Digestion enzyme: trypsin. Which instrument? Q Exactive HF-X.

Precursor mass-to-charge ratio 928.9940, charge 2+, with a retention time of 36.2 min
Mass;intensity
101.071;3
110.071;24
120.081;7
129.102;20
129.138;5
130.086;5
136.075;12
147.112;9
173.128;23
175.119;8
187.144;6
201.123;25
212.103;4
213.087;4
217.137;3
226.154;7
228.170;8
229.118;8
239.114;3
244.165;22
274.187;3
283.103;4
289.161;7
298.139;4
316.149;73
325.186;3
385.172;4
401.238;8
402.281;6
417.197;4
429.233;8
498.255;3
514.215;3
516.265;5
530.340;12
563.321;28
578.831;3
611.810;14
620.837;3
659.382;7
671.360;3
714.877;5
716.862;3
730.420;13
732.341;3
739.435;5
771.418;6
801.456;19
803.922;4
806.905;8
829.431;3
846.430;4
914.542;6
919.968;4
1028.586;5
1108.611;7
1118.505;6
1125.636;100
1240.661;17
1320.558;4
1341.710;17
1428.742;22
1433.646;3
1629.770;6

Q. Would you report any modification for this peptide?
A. No modifications to list.

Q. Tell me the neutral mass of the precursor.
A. 1855.973 Da = 2 × (m/z − 1.00728).

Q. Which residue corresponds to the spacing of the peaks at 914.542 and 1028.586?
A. The spacing of 114.044 matches asparagine (N), whose residue mass is 114.043.

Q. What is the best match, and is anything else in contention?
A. SLDLSTDPNLAAEKINR, 99%

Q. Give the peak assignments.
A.
a2 173.13
y1 175.12
b2 201.12
internal PN 212.10
internal DP 213.09
internal LD 229.12
y2 289.16
b3-H2O 298.14
b3 316.15
internal PNL 325.19
a4 401.24
internal DLST 417.20
b4 429.23
b5-H2O 498.26
b5 516.27
y4 530.34
y10^2 563.32
y11^2 620.84
y5 659.38
y12^2 671.36
y13^2 714.88
y6 730.42
b7 732.34
y14^2 771.42
y7 801.46
y8 914.54
y9 1028.59
y10-NH3 1108.61
y10 1125.64
y11 1240.66
y12 1341.71
y13 1428.74